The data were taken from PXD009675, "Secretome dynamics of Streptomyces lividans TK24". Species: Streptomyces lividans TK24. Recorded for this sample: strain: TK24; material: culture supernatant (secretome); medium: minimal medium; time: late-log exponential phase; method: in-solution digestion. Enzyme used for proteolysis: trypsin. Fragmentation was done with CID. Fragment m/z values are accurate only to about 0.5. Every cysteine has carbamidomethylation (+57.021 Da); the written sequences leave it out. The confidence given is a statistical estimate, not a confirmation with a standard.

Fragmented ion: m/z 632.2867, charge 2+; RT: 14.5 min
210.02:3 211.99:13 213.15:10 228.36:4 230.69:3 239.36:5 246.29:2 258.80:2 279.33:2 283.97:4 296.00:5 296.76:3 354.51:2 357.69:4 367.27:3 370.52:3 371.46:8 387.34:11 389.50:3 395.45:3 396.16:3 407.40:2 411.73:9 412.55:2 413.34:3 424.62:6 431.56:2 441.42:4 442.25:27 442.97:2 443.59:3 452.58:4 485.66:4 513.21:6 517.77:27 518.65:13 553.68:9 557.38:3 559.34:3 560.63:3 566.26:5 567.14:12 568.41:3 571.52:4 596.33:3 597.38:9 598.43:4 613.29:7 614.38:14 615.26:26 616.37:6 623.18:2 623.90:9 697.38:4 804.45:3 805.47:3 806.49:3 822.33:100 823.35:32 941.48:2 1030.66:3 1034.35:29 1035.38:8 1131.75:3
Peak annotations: 296.00 is y2 +YN | 567.14 is y4 +DR | 822.33 is y7 +PGT | 411.73 is y7^2+ | 1034.35 is y9 +PD | 517.77 is y9^2+ | 553.68 is y10^2+ +A | 442.25 is b5 | 697.38 is b8 +PGT | 211.99 is b3-18 | 623.18 is precursor-18^2+ | 823.35 is y7 iso1 | 1035.38 is y9 iso1
Proposed peptide: GTAPDPGTDRYN
How sure: 99%
PTMs: none | Calculated monoisotopic mass: 1262.5527 Da | Matched intensity: 53% | Species: Streptomyces lividans | Termini: one end was not made by the enzyme | Order not shown by the fragments: G1-T2, P4-D5, P6-T8, D9-R10, Y11-N12